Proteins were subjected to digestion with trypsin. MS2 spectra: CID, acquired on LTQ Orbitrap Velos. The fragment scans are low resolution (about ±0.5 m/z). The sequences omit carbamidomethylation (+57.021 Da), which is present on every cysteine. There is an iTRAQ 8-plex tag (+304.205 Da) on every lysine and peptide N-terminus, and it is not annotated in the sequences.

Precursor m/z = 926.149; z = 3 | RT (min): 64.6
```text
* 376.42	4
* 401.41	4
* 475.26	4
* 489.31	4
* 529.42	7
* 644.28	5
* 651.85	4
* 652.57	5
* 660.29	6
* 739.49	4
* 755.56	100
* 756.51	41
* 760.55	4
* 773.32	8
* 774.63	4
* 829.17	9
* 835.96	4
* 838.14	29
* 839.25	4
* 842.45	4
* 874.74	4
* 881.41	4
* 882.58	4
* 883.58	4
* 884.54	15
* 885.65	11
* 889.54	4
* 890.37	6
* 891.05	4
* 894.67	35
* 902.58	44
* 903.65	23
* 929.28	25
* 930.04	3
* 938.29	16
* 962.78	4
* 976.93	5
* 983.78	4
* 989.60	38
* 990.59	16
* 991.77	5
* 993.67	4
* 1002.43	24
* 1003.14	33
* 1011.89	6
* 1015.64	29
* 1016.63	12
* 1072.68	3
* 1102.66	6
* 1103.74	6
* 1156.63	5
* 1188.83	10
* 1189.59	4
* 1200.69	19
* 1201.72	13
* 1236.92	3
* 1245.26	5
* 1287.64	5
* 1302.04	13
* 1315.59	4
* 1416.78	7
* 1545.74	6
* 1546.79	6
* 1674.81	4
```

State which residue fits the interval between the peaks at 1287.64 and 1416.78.
A gap of 129.14 fits glutamate (E), residue mass 129.04.

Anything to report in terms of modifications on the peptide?
No, none.

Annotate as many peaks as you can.
376.42 [b1], 401.41 [y3], 489.31 [b2], 529.42 [y5], 652.57 [b3], 739.49 [b4], 755.56 [y7], 756.51 [y7 13C], 773.32 [b11++], 829.17 [b12-H2O++], 838.14 [b12++], 881.41 [y16++], 884.54 [b5-H2O or y8-H2O], 894.67 [b13++], 902.58 [y8 or b5], 929.28 [y17-H2O++ or b14-H2O++], 938.29 [y17++ or b14++], 989.60 [y9], 990.59 [y9 13C], 1002.43 [b15-H2O++], 1015.64 [b6], 1016.63 [b6 13C], 1072.68 [b7], 1102.66 [y10], 1188.83 [b19++], 1200.69 [b8], 1201.72 [b8 13C], 1245.26 [b20++], 1287.64 [b9], 1302.04 [b21++], 1416.78 [b10], 1545.74 [b11], 1546.79 [b11 13C], 1674.81 [b12]

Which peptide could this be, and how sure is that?
- ALYSYIGQSEEELSFPEGALIR 0.99